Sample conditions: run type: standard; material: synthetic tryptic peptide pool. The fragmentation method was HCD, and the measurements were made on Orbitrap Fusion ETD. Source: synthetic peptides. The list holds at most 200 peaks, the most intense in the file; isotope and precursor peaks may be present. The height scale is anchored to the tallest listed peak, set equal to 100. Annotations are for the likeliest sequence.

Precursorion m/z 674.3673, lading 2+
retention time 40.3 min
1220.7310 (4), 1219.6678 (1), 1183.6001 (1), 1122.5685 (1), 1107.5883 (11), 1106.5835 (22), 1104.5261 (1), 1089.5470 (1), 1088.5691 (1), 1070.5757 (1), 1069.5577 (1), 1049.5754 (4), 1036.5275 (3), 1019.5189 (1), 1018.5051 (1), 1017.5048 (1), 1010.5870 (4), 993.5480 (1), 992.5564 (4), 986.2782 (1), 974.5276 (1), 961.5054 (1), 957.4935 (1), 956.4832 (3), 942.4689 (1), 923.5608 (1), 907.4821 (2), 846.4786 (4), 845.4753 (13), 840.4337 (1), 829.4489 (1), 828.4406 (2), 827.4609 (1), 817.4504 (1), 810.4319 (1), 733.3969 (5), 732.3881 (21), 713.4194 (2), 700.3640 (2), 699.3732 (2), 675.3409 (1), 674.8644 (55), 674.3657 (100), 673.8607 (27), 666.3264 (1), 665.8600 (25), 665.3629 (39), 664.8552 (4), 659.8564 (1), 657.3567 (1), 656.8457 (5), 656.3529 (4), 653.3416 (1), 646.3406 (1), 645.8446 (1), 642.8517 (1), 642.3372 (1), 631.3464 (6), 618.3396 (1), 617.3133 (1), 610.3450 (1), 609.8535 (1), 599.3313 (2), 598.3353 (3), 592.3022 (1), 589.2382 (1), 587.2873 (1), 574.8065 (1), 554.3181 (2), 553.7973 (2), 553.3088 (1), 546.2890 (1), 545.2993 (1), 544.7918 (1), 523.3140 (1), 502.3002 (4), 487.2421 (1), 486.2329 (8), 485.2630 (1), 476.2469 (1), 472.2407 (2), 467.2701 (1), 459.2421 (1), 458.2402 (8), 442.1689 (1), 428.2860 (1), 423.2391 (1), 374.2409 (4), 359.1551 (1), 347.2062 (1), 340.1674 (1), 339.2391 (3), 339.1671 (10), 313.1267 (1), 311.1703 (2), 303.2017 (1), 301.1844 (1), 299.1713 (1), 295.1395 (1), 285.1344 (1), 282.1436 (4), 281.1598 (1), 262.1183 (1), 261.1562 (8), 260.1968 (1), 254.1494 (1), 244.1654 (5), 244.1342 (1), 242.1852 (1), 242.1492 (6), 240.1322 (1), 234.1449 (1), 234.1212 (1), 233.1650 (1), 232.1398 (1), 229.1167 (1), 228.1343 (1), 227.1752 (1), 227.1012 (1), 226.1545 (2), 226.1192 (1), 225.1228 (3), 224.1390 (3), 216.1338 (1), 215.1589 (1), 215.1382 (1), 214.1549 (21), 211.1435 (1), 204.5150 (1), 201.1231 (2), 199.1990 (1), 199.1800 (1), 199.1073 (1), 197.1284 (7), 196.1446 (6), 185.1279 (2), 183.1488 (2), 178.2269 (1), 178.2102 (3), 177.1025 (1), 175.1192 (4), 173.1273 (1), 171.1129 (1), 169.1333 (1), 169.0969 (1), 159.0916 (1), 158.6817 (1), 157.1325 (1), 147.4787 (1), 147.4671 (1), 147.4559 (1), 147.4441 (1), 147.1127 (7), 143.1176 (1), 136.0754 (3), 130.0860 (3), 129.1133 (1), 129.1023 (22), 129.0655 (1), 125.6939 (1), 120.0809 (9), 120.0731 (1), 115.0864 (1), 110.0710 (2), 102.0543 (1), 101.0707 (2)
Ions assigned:
147.1127,y1
261.1562,y2
374.2409,y3
502.3002,y4
631.3464,y5
732.3881,y6
845.4753,y7
423.2391,y7^2
992.5564,y8
1049.5754,y9
1106.5835,y10
553.7973,y10^2
1219.6678,y11
610.3450,y11^2
242.1492,b2
299.1713,b3
129.1023,y1-18
130.0860,y1-17
244.1342,y2-17
827.4609,y7-18
1088.5691,y10-18
1089.5470,y10-17
544.7918,y10-18^2
224.1390,b2-18
225.1228,b2-17
281.1598,b3-18
282.1436,b3-17
339.1671,b4-17
485.2630,b5-18
486.2329,b5-17
598.3353,b6-18
599.3313,b6-17
699.3732,b7-18
700.3640,b7-17
828.4406,b8-18
956.4832,b9-18
1069.5577,b10-18
1070.5757,b10-17
1183.6001,b11-18
101.0707,a1
214.1549,a2
665.3629,precursor-18^2
674.3657,precursor^2
143.1176,int(IG-28)
171.1129,int(IG)
197.1284,int(LT-18)
215.1382,int(LT)
228.1343,int(LN)
262.1183,int(GGF)
359.1551,int(TEQ)
472.2407,int(LTEQ)
102.0543,immonium E
120.0809,immonium F
215.1589,a2 iso1
340.1674,b4-17 iso1
487.2421,b5-17 iso1
545.2993,y10-18^2 iso1
665.8600,precursor-18^2 iso1
674.8644,precursor^2 iso1
733.3969,y6 iso1
829.4489,b8-18 iso1
846.4786,y7 iso1
957.4935,b9-18 iso1
993.5480,y8 iso1
1107.5883,y10 iso1
Candidates:
* QIGGFLTEQLNK: 0.99
Mods: none | Elemental formula: C60H98N16O19 | Theoretical neutral mass: 1346.7194 Da | Share of listed intensity explained: 74% | Cleavages seen: 11 of 11 | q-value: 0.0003 | Measured neutral mass: 1346.720 Da